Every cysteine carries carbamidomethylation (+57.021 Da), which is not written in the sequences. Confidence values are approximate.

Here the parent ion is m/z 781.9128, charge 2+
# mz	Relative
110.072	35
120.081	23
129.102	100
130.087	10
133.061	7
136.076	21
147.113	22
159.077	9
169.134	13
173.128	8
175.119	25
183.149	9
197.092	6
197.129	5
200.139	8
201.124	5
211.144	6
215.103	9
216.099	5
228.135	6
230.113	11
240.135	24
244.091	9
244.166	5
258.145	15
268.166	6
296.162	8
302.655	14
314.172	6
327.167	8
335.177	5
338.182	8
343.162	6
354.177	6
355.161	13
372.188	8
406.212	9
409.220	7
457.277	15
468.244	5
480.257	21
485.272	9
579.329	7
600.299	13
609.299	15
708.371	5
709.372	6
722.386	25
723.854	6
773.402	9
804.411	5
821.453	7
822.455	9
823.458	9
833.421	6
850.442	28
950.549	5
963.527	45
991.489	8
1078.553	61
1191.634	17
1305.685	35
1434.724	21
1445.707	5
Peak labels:
175.119: y1
338.182: y2
409.220: y3
480.257: y4
609.299: y5
722.386: y6
850.442: y7
963.527: y8
1078.553: y9
1191.634: y10
1305.685: y11
1434.724: y12
258.145: b2
372.188: b3
485.272: b4
600.299: b5
833.421: y7-17
240.135: b2-18
354.177: b3-18
355.161: b3-17
468.244: b4-17
457.277: a4
773.402: precursor-17^2+
200.139: int NI-28
216.099: int EN-28
228.135: int NI
244.091: int EN
296.162: int LEA-18
314.172: int LEA
343.162: int NID
136.076: Imm-Y
What it could be:
1) KENIDLQLEAAYR, 0.99
Formula: C68H111N19O23; Explained intensity: 56%; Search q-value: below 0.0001; Source protein: ATP synthase subunit b (EmuJ_001151500, A0A068YNW8); Position in protein: 222-234; Taxon: Echinococcus multilocularis; Observed mass: 1561.811 Da; Residues whose order the peaks leave open: none

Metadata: Source species: Echinococcus multilocularis. Enzyme: trypsin. Spectra were acquired by HCD fragmentation.